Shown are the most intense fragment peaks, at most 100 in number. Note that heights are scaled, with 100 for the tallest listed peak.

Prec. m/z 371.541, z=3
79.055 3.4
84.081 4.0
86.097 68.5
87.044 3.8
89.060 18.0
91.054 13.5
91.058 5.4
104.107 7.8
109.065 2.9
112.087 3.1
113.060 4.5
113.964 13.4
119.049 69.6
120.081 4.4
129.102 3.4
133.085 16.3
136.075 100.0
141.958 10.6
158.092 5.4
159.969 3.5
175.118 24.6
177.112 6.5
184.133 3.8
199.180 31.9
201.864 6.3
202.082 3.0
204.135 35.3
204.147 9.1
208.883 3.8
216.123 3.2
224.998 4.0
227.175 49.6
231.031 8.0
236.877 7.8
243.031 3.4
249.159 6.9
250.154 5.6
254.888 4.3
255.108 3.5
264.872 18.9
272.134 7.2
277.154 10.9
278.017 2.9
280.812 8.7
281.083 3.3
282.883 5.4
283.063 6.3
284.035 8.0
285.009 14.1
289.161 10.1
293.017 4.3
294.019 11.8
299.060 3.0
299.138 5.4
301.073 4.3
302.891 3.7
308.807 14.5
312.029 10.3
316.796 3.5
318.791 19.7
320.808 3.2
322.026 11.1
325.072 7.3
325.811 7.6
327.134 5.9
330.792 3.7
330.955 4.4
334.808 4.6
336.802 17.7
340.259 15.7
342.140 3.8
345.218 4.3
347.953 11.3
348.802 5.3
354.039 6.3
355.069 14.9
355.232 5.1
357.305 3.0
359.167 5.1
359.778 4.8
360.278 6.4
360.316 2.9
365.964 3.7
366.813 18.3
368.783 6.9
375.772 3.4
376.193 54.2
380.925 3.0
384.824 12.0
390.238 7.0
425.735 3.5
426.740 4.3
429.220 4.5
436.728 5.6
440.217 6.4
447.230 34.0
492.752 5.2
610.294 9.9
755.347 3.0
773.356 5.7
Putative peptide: LLIYYASNR, 0.99
Modified residues: none
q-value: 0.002
Measured neutral mass: 1111.601 Da
Stretches of unproven order: none
Peak annotations:
* 86.097 = imm L/I
* 112.087 = imm R-NH3
* 136.075 = imm Y
* 158.092 = y1-NH3
* 175.118 = y1
* 199.180 = a2
* 227.175 = b2
* 272.134 = y2-NH3
* 289.161 = y2
* 340.259 = b3
* 359.167 = y3-NH3
* 376.193 = y3
* 390.238 = internal-LIY
* 429.220 = y4-H2O
* 440.217 = internal-IYY
* 447.230 = y4
* 610.294 = y5
* 755.347 = y6-H2O
* 773.356 = y6

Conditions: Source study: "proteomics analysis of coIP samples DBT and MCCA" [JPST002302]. The sample material stems from Mus musculus. Recorded for this sample: treatment: IgG control pull-down. Protein cleavage by trypsin. For these measurements the instrument was Q Exactive and fragmentation was done by HCD.